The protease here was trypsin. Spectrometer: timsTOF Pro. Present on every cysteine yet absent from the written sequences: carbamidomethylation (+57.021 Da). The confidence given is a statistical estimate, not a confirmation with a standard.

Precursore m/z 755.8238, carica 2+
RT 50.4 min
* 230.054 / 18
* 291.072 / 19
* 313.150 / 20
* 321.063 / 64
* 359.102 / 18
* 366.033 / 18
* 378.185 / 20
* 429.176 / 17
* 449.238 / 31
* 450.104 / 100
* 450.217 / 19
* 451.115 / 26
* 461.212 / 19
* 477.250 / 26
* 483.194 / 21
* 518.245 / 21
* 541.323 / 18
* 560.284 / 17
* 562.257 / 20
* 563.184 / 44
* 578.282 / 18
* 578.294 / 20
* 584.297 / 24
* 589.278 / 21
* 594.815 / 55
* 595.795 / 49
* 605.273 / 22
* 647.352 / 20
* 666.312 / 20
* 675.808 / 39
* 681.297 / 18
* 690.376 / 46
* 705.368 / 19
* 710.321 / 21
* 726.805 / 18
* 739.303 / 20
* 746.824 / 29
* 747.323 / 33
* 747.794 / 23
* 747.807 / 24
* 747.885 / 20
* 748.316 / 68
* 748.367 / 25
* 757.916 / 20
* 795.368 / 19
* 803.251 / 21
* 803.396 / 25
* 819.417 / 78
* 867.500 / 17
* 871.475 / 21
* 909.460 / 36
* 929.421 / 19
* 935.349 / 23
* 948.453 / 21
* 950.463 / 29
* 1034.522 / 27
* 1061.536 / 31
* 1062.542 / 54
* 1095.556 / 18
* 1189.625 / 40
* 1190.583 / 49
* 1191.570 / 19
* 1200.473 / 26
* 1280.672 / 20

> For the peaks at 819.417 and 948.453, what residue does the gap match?
Observed 129.036, residue mass 129.043, matched to glutamate (E).

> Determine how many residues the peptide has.
Residues: 11.

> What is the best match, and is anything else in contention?
CCELEELQHHR [99%]

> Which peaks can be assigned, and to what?
b3 at 450.104; y6 at 819.417; b2 at 321.063; y9^2 at 595.795; y9 at 1190.583; y5 at 690.376; b4 at 563.184; y10^2 at 675.808; parent-NH3^2 at 747.323; y3 at 449.238; y8 at 1061.536; parent-H2O^2 at 746.824; b6-H2O at 803.251; y7 at 948.453

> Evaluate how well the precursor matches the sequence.
The calculated value is m/z 755.8299, and the resulting error is -8.1 ppm.

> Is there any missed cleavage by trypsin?
None were missed.

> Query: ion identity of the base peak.
At m/z 450.104: b3, corresponding to the first 3 residues (CCE), charge 1+.

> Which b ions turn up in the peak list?
b2, b3 and b4.